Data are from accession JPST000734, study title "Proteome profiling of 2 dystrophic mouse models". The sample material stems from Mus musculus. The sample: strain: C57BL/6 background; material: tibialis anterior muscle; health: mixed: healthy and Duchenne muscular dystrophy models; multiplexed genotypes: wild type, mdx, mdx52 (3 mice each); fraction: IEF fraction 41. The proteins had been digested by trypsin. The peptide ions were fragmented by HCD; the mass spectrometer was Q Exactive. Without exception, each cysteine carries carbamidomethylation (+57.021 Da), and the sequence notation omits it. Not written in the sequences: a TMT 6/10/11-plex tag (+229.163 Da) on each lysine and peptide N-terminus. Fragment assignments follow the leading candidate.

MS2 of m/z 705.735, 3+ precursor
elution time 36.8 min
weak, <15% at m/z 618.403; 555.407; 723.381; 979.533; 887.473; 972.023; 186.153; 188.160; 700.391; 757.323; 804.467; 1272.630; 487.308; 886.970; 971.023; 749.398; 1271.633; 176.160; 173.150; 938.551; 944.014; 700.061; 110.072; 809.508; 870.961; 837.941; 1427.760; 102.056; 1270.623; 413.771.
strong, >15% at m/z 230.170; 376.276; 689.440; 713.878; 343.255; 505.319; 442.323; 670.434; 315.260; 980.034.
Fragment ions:
376.276  y1
505.319  y2
618.403  y3
689.440  y4
804.467  y5
723.381  y10++
886.970  y13++
343.255  b1
442.323  b2
555.407  b3
670.434  b4
413.771  b5++
713.878  b10++
749.398  b11++
487.308  y2-H2O
1271.633  y9-H2O
1272.630  y9-NH3
809.508  b5-NH3
938.551  b6-NH3
315.260  a1
700.061  precursor-NH3+++
102.056  imm(E)
230.170  tag ion
700.391  precursor-NH3+++ 13C
887.473  y13++ 13C
Possible sequences:
#1 IVIDREQNNDALEK, 99%
Calculated monoisotopic mass: 2114.1737 Da; Backbone bonds with an ion: 10 of 13; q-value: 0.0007; Source protein: Xin actin-binding repeat-containing protein 2 (Xirp2, Q4U4S6); Taxon: Mus musculus; Order not fixed by the main ion series: E6-N9